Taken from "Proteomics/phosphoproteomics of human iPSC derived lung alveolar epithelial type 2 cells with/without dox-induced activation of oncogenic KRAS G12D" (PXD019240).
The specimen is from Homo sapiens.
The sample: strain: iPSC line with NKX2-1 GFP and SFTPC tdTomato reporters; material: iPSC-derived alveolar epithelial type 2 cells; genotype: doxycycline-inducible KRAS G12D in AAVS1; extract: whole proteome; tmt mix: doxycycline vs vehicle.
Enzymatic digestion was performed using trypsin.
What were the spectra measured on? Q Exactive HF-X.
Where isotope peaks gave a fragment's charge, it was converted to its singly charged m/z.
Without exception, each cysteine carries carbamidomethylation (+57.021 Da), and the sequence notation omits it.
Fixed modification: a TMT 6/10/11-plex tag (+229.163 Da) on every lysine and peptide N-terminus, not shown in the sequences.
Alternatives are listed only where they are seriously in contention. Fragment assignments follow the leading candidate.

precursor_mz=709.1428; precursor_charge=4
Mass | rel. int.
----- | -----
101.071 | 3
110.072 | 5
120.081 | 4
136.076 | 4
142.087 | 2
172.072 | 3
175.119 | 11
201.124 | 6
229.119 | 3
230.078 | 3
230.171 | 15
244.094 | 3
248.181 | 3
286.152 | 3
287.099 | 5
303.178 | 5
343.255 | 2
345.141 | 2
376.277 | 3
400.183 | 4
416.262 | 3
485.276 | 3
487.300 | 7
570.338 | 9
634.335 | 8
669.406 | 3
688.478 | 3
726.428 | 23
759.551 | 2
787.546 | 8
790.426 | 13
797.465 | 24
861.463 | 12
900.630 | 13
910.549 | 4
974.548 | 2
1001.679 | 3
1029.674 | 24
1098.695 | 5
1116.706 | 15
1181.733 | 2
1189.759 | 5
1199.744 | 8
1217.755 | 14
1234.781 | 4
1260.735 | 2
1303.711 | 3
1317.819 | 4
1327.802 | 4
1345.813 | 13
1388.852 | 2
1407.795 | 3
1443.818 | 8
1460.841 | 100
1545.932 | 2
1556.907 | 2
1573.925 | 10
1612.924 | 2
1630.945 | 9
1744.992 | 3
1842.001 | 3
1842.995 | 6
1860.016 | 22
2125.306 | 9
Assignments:
| m/z | ion |
|---|---|
| 175.119 | y1 |
| 303.178 | y2 |
| 416.262 | y3 |
| 487.300 | y4 |
| 634.335 | y5 |
| 790.426 | y7 |
| 861.463 | y8 |
| 974.548 | y9 |
| 688.478 | b2 |
| 787.546 | b3 |
| 900.630 | b4 |
| 1029.674 | b5 |
| 1116.706 | b6 |
| 1217.755 | b7 |
| 1345.813 | b8 |
| 1460.841 | b9 |
| 1573.925 | b10 |
| 1630.945 | b11 |
| 1744.992 | b12 |
| 1860.016 | b13 |
| 286.152 | y2-NH3 |
| 570.338 | y5-CH4SO |
| 669.406 | y6-CH4SO |
| 726.428 | y7-CH4SO |
| 797.465 | y8-CH4SO |
| 910.549 | y9-CH4SO |
| 1098.695 | b6-H2O |
| 1199.744 | b7-H2O |
| 1327.802 | b8-H2O |
| 1443.818 | b9-NH3 |
| 1556.907 | b10-NH3 |
| 1612.924 | b11-H2O |
| 1842.001 | b13-H2O |
| 1842.995 | b13-NH3 |
| 759.551 | a3 |
| 1001.679 | a5 |
| 1189.759 | a7 |
| 1317.819 | a8 |
| 1545.932 | a10 |
| 172.072 | int(GN) |
| 201.124 | int(DL-CO) |
| 229.119 | int(DL) |
| 230.078 | int(ND) |
| 244.094 | int(QD) |
| 287.099 | int(GND) |
| 345.141 | int(TQD) |
| 400.183 | int(DLGN) |
| 101.071 | immonium Q |
| 230.171 | cleaved tag |
Top candidate: TKVIESTQDLGNDLAGVM[Oxidation]ALQR
Match confidence: very high, 99%
Chemical formula: C115[13C]8H211N31[15N]2O40S | Explained intensity: 90% | Measured neutral mass: 2832.542 Da